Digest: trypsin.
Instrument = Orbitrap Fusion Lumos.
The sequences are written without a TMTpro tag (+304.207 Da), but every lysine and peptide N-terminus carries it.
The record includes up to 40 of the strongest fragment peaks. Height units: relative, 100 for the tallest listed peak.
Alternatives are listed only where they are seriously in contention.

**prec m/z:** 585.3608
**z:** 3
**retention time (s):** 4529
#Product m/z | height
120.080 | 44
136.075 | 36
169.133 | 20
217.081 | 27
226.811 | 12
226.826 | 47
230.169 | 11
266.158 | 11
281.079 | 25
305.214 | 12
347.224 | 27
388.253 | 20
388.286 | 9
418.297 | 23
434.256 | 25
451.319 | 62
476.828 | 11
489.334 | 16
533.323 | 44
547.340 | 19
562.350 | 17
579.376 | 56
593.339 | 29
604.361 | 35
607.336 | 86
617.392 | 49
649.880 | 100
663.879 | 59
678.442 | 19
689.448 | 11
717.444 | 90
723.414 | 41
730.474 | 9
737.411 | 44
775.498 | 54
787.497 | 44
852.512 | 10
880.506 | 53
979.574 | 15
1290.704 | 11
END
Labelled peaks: 717.44: b4, 451.32: y1, 579.38: y2, 775.50: y4, 880.51: b5, 533.32: b2, 136.08: imm(Y), 604.36: b3, 418.30: b1, 388.25: y4++, 678.44: y3, 562.35: y2-NH3, 979.57: b6, 305.21: cleaved tag, 689.45: a4, 852.51: a5
Proposed peptide: IN[+0.9840]ALYVPVQK
Assignment confidence: near certain, 99%
PTMs: deamidation on N2
Theoretical neutral mass: 1753.0635 Da
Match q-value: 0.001
Neutral mass: 1753.061 Da
Stretches of unproven order: none